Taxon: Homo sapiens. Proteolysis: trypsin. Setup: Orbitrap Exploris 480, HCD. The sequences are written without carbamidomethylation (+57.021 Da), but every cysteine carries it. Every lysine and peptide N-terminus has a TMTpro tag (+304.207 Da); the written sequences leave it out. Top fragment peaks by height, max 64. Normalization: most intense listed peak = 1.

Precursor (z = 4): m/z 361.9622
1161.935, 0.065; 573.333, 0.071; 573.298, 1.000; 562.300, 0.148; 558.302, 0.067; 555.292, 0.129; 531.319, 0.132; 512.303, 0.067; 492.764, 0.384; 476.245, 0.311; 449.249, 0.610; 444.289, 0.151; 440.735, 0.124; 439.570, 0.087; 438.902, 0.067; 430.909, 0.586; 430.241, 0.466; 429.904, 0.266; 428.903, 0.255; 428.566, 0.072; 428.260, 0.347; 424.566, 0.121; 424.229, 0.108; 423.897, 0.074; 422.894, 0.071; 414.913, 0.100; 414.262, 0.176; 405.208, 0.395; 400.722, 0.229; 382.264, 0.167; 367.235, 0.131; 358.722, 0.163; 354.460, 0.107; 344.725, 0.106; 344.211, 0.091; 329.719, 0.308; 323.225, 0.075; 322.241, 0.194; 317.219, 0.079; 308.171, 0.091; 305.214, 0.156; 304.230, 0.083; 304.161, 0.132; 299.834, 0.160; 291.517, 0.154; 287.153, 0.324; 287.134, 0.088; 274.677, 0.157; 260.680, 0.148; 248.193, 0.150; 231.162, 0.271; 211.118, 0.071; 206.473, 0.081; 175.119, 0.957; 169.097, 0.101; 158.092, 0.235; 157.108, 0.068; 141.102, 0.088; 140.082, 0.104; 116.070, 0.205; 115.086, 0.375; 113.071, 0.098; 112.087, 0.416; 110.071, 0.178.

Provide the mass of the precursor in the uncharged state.
In daltons, 1443.820, from (m/z − 1.00728) × 4.

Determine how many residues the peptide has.
Peptide length = 10 residues.

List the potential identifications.
1. RSPARPATER (prob. 99%)

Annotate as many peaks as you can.
112.09: imm(R-NH3) | 141.10: internal-PA-CO | 157.11: y(1)-H2O | 158.09: y(1)-NH3 | 169.10: internal-PA | 175.12: y(1) | 231.16: b(1) 2+ | 274.68: b(2) 2+ | 287.13: y(2)-NH3 | 287.15: y(5) 2+ | 291.52: b(5) 3+ | 299.83: y(8) 3+ | 304.16: y(2) | 305.21: whole tag | 358.72: b(4) 2+ | 400.72: y(7) 2+ | 405.21: y(3) | 428.26: b(5)-NH3 2+ | 440.74: y(8)-NH3 2+ | 449.25: y(8) 2+ | 476.25: y(4) | 492.76: y(9) 2+ | 512.30: b(7)-NH3 2+ | 531.32: b(2)-NH3 | 555.29: y(5)-H2O | 573.30: y(5)

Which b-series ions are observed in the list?
b1, b2, b4 and b5.